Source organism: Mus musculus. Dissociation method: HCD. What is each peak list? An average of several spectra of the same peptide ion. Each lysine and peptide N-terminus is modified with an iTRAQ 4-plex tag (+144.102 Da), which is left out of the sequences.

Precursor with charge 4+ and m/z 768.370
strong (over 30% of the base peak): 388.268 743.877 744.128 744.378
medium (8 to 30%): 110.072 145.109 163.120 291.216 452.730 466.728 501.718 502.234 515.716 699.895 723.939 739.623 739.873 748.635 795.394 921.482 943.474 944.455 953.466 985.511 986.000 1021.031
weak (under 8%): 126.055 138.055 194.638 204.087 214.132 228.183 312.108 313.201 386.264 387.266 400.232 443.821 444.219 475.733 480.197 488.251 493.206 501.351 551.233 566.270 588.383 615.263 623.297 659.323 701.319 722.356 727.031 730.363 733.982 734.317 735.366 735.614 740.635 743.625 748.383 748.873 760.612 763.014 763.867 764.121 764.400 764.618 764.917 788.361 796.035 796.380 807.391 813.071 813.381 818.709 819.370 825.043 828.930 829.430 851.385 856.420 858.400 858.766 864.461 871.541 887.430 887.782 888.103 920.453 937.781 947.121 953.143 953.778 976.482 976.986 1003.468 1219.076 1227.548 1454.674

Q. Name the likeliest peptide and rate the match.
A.
* S[+79.9663]VSHGSNHAQNAEEQRNEPSVSIPK, 95%

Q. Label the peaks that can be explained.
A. 110.072 (immonium H), 145.109 (cleaved tag), 194.638 (y2(2+)), 291.216 (y1), 312.108 (b1), 313.201 (b2-H3PO4), 388.268 (y2), 400.232 (b3-H3PO4), 466.728 (b8-H3PO4(2+)), 480.197 (b3-H2O), 501.351 (y3), 502.234 (b9-H3PO4(2+)), 515.716 (b8(2+)), 551.233 (b9(2+)), 566.270 (b10-H3PO4(2+)), 588.383 (y4), 615.263 (b10(2+)), 623.297 (b11-H3PO4(2+)), 699.895 (y11(2+)), 733.982 (b18(3+)), 734.317 (b18(3+) M+1), 743.877 (p-H3PO4(4+)), 744.128 (p-H3PO4(4+) M+1), 744.378 (p-H3PO4(4+) M+2), 763.867 (p-H2O(4+)), 764.121 (p-NH3(4+)), 795.394 (b7-H3PO4), 828.930 (y13(2+)), 829.430 (y13(2+) M+1), 864.461 (y14(2+)), 871.541 (y7), 887.430 (y23(3+)), 920.453 (y24(3+)), 921.482 (y15(2+)), 976.986 (y16-NH3(2+)), 985.511 (y16(2+)), 986.000 (y16(2+) M+1), 1003.468 (b9-H3PO4), 1021.031 (y17(2+))

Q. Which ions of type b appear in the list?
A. b1, b8, b9, b10 and b18.

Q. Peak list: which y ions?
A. y1, y2, y3, y4, y7, y11, y13, y14, y15, y16, y17, y23 and y24.

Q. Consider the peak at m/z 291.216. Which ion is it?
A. Ion: y1. m/z: 291.216. Corresponds to the last residue (K), charge 1+.

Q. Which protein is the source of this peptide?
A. Protein PRRC2C (Prrc2c, Q3TLH4), residues 899 to 923.